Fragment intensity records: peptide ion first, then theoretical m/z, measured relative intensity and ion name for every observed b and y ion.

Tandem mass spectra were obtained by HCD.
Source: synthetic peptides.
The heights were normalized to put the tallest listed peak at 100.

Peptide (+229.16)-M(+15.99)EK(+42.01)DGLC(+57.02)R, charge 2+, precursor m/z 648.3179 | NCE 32
175.119 22 y1
335.150 3 y2
377.206 4 b1
424.705 2 b5(2+)
505.255 100 y4
506.248 23 b2
620.282 4 y5
676.354 2 b3
790.388 7 y6
791.381 24 b4
848.402 4 b5
919.430 6 y7
961.486 5 b6
1121.517 2 b7

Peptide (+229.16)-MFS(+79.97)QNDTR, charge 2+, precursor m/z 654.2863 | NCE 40
175.119 20 y1
276.167 100 y2
361.211 17 b1
505.237 1 y4
508.279 8 b2
633.295 2 y5

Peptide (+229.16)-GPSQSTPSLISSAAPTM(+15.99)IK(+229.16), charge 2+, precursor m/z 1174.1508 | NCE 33
287.192 21 b1
376.276 94 y1
471.276 12 b3
489.360 28 y2
599.335 48 b4
636.395 8 y3
686.367 41 b5
737.443 2 y4
787.415 100 b6
834.496 69 y5
905.533 20 y6
971.500 14 b8
976.570 9 y7
1031.059 3 y18(2+)
1063.602 9 y8
1084.584 30 b9
1150.634 25 y9
1197.668 38 b10
1263.718 7 y10
1284.700 12 b11
1371.732 7 b12
1376.802 3 y11
1442.769 20 b13
1513.806 45 b14
1560.887 14 y13

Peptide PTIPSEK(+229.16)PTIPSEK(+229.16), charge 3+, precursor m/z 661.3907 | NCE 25
199.108 11 b2
312.192 10 b3
345.205 8 y4(2+)
376.276 2 y1
491.792 14 b7(2+)
500.797 2 y7(2+)
590.842 3 b9(2+)
592.350 2 y3
647.384 16 b10(2+)
679.426 5 y8(2+)
689.403 32 y4
743.948 1 y9(2+)
787.464 5 y10(2+)
802.487 2 y5
835.990 100 y11(2+)
892.532 8 y12(2+)
943.056 4 y13(2+)
982.577 7 b7
1000.588 10 y7
1293.762 2 b10

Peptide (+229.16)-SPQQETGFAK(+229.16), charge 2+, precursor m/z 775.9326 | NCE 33
317.202 100 b1
376.276 33 y1
447.313 25 y2
542.314 11 b3
594.381 8 y3
617.835 30 y9(2+)
651.403 20 y4
670.372 10 b4
752.450 27 y5
799.415 15 b5
881.493 11 y6
900.462 5 b6
957.484 3 b7
1009.552 9 y7
1104.552 5 b8
1137.610 2 y8
1175.589 5 b9
1234.663 26 y9

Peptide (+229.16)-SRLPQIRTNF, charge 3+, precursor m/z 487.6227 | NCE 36
166.086 33 y1
237.155 95 b2(2+)
280.129 3 y2
293.697 13 b3(2+)
317.202 8 b1
342.224 13 b4(2+)
406.253 76 b5(2+)
462.795 46 b6(2+)
537.278 16 y4
591.369 24 b8(2+)
650.362 54 y5
778.421 43 y6
811.499 6 b5
875.473 100 y7
924.583 5 b6
988.557 21 y8